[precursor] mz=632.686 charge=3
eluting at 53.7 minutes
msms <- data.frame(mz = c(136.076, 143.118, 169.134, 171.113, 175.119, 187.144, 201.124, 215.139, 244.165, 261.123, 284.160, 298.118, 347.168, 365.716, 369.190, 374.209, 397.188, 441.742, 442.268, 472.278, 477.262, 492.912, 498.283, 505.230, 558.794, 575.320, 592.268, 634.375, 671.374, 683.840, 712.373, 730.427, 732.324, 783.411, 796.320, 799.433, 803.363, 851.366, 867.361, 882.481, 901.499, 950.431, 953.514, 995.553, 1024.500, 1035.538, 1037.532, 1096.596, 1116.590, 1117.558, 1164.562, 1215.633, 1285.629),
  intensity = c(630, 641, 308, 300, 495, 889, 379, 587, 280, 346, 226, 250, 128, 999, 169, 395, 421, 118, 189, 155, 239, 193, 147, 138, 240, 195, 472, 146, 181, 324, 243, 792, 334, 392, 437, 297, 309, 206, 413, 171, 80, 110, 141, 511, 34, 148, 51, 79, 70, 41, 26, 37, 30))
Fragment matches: 187.144 [a2], 215.139 [b2], 244.165 [y2], 442.268 [y4], 498.283 [y9++], 671.374 [y6], 799.433 [y7], 901.499 [b9], 995.553 [y9], 1096.596 [y10]
Peptide call: TLVTLGSQTPVQTQPTPK
Certainty: high
PTMs: none
Molecular formula: C83H142N22O28
Backbone bonds with an ion: 7 of 17
Observed mass: 1895.036 Da
Stretches of unproven order: T1-L2, V3-Q8, P10-V11, T13-Q14, P15-T16, P17-K18

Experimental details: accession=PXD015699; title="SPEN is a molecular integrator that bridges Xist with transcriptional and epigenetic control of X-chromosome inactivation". Source organism: Mus musculus. Recorded for this sample: material: nuclear extract; extract: GFP-trap immunoprecipitate. Protein digestion was performed with trypsin. Instrument: Q Exactive HF-X; fragmentation: HCD.